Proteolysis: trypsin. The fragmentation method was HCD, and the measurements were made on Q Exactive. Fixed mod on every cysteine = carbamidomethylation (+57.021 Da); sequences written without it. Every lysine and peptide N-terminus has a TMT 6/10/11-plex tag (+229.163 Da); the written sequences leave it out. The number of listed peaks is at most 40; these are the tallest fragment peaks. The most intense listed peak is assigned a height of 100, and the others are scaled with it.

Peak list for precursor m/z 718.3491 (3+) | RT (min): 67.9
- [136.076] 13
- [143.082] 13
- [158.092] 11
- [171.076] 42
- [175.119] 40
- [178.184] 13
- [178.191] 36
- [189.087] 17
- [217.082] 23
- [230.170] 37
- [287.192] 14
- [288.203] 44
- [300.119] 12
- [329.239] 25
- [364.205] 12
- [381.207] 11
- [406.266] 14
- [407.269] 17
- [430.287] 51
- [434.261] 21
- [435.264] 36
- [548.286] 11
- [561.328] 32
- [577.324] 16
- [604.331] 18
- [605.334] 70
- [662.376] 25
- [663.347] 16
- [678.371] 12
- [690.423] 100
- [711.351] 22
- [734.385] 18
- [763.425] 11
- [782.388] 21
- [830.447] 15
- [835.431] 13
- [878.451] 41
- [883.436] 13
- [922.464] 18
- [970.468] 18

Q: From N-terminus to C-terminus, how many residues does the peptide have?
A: Residues: 17.

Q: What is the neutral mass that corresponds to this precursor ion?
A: 2152.025 Da, i.e. (m/z − 1.00728) × 3.

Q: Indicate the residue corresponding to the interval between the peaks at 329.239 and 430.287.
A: The peaks are 101.048 apart, matching threonine (T) with residue mass 101.048.

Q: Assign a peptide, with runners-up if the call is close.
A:
1) VTM[+15.9949]TTDTSTSTAYMELR: 99%

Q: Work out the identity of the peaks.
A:
b(2)	430.287
y(2)	288.203
y(1)	175.119
intact tag	230.170
b(1)	329.239
y(5)	711.351
y(6)	782.388
y(8)	970.468
b(3)	577.324
b(6)-CH4SO	830.447
y(7)	883.436
immonium Y	136.076
b(4)	678.371
y(4)	548.286
y(1)-NH3	158.092

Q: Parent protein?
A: Immunoglobulin heavy variable 1-18 (IGHV1-18, A0A0C4DH31), residues 87 to 103.

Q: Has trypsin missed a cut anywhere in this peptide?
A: No, none.